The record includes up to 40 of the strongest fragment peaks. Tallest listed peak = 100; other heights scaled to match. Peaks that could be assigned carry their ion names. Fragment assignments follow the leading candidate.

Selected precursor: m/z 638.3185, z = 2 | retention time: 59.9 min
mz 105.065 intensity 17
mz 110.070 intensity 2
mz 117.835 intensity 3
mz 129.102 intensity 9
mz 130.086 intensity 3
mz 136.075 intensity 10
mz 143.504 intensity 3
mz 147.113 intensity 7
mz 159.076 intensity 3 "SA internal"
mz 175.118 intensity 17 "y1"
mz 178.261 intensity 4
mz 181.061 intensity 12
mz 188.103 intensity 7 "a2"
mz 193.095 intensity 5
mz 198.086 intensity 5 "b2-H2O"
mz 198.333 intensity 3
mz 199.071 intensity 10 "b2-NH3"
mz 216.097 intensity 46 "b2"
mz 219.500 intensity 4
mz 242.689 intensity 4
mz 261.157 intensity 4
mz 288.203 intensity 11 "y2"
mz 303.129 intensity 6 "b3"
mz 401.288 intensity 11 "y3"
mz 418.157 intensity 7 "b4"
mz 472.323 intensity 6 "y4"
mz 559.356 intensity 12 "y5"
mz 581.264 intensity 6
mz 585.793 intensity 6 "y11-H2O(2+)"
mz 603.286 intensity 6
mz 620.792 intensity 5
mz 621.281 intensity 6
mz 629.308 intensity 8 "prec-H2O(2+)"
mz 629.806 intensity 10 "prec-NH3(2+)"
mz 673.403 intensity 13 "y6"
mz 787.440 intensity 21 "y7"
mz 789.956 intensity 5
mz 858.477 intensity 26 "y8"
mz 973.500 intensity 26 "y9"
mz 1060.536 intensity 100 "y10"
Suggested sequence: SQSDANNSALLR
Conf.: 99%
Formula: C50H86N18O21; Matched intensity: 75%; Cleavages seen: 10 of 11; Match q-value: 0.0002

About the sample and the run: Digestion enzyme: trypsin. Spectra were acquired by HCD fragmentation.